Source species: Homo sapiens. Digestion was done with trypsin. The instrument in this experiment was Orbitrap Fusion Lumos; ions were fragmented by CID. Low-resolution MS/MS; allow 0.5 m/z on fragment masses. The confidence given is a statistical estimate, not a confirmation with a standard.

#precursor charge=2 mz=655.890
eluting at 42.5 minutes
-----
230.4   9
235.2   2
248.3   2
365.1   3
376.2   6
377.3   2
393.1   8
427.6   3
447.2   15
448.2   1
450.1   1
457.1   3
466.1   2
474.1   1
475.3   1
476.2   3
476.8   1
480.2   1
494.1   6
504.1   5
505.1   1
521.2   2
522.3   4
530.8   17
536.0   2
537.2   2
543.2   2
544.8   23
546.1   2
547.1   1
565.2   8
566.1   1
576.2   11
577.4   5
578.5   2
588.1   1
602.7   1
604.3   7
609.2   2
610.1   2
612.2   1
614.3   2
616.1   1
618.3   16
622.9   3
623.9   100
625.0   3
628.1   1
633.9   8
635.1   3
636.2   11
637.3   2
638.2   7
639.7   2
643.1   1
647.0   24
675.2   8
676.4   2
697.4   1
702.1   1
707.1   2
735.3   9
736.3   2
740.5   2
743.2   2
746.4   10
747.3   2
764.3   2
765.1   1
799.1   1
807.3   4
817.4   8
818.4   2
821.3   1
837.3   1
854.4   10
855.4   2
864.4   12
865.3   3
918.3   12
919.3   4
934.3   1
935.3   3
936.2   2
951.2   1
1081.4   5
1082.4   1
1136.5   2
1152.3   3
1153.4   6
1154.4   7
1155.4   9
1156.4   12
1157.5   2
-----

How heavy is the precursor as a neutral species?
1309.765 Da, which is the difference m/z − 1.00728 multiplied by 2.

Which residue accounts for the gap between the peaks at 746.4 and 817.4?
A difference of 71.0 is observed; it matches alanine (A), residue mass 71.0.

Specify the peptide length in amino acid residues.
A total of 8 residues.

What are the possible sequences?
1) [TMT6plex]-YTAAVEAK[TMT6plex], probability 0.99

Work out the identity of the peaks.
376.2	y1+
447.2	y2+
576.2	y3+
675.2	y4+
746.4	y5+
817.4	y6+
918.3	y7+
393.1	b1+
494.1	b2+
565.2	b3+
636.2	b4+
735.3	b5+
864.4	b6+
935.3	b7+
476.2	b2-H2O+
618.3	b4-H2O+
365.1	a1+
647.0	parent-H2O++
377.3	y1+ 13C
448.2	y2+ 13C
566.1	b3+ 13C
577.4	y3+ 13C
637.3	b4+ 13C
676.4	y4+ 13C
736.3	b5+ 13C
747.3	y5+ 13C
818.4	y6+ 13C
865.3	b6+ 13C
919.3	y7+ 13C
936.2	b7+ 13C